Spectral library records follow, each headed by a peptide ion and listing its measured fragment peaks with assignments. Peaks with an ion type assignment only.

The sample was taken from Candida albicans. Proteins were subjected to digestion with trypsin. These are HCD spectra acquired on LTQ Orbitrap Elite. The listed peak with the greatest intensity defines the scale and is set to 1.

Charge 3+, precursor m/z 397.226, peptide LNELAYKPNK
102.056	0.11 Imm-E
129.103	1.00 y1-H2O
130.087	0.46 y1-NH3
136.076	0.49 Imm-Y
147.114	0.62 y1
211.109	0.06 b2-NH3
228.136	0.06 b2
244.129	0.11 y2-NH3
261.157	0.12 y2
340.149	0.07 b3-NH3
340.197	0.06 y3-H2O
341.183	0.08 y3-NH3
357.180	0.08 b3
358.211	0.51 y3
360.707	0.05 y6²⁺
486.307	0.11 y4
649.375	0.08 y5
720.407	0.19 y6
833.494	0.07 y7
P(correct): 99%

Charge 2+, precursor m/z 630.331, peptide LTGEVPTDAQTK
101.072	0.15 Imm-Q
102.056	0.10 Imm-E
129.103	0.56 y1-H2O
130.087	0.19 y1-NH3
147.114	0.35 y1
187.145	0.35 a2
197.130	0.10 b2-H2O
215.140	0.33 b2
244.167	0.42 a3
248.162	0.07 y2
254.151	0.13 b3-H2O
286.141	0.16 internal GEV
288.120	0.34 internal TGE
314.137	0.08 internal PTD
358.212	0.18 y3-H2O
359.192	0.13 y3-NH3
373.208	0.07 a4
376.221	0.07 y3
380.697	0.09 y7²⁺
383.191	0.05 b4-H2O
385.173	0.09 internal PTDA
387.189	0.13 internal TGEV
401.206	0.18 b4
447.260	0.15 y4
482.264	0.05 b5-H2O
513.232	0.12 internal PTDAQ
562.286	0.06 y5
663.336	0.07 y6
742.377	0.07 y7-H2O
760.388	1.00 y7
859.457	0.14 y8
1045.520	0.22 y10
1146.566	0.05 y11
P(correct): 99%

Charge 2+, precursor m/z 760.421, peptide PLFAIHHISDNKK
110.072	0.90 Imm-H
120.082	0.36 Imm-F
129.103	1.00 y1-H2O
130.087	0.32 y1-NH3
147.114	0.50 y1
183.150	0.63 a2
211.145	0.51 b2
275.209	0.11 y2
358.214	0.26 b3
389.254	0.16 y3
429.253	0.40 b4
542.341	0.09 b5
591.316	0.17 y5
646.845	0.16 y11-NH3²⁺
655.360	0.16 y11²⁺
679.397	0.11 b6
704.399	0.15 y6
751.915	0.11 precursor-NH3²⁺
816.454	0.13 b7
841.458	0.27 y7
978.519	0.33 y8
1091.595	0.12 y9
1131.597	0.10 b10
1162.636	0.12 y10
1292.673	0.15 y11-NH3
1309.705	0.10 y11
P(correct): 90%

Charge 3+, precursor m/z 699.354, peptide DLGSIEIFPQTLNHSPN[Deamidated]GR
101.072	0.14 Imm-Q
102.056	0.10 Imm-E
110.072	0.28 Imm-H
120.082	0.76 Imm-F
175.120	0.15 y1
201.125	1.00 a2
211.109	0.11 b2-H2O
229.119	0.43 b2
232.142	0.44 y2
258.146	0.15 a3
286.142	0.17 b3
327.169	0.09 internal PQT
345.181	0.07 a4
355.163	0.20 b4-H2O
373.175	0.11 b4
444.223	0.18 y4
531.255	0.10 y5
602.299	0.10 y11-H2O²⁺
611.305	0.46 y11²⁺
684.840	0.18 y12²⁺
782.350	0.10 y7
805.907	0.07 y14²⁺
806.404	0.08 y14²⁺ isotope
895.439	0.08 y8
996.493	0.10 y9
1221.607	0.27 y11
P(correct): 99%

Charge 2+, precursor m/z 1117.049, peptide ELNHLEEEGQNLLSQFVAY
101.072	0.41 Imm-Q
102.056	0.23 a1
110.072	1.00 Imm-H
120.082	0.94 Imm-F
136.076	0.93 Imm-Y
182.082	0.26 y1
215.140	0.26 a2
235.107	0.20 y2-H2O
243.135	0.25 b2
253.119	0.27 y2
329.185	0.22 a3
357.180	0.30 b3
363.168	0.48 internal SQF
375.204	0.17 internal QFV
462.236	0.19 internal SQFV
494.241	0.16 b4
590.274	0.22 b10²⁺
607.327	0.22 b5
647.294	0.72 b11²⁺
695.325	0.30 b12-NH3²⁺
703.837	0.74 b12²⁺
718.362	0.23 b6-H2O
736.361	0.38 b6
760.379	0.19 b13²⁺
803.893	0.19 b14²⁺
847.399	0.18 b7-H2O
865.399	0.34 b7
941.448	0.22 b16²⁺
941.957	0.32 b16²⁺ isotope
994.447	0.36 b8
1179.525	0.34 b10
1293.576	0.49 b11
1388.645	0.19 b12-H2O
1406.643	0.41 b12
1407.653	0.47 b12 isotope
1519.719	0.30 b13
1520.722	0.34 b13 isotope
1606.781	0.16 b14
P(correct): 99%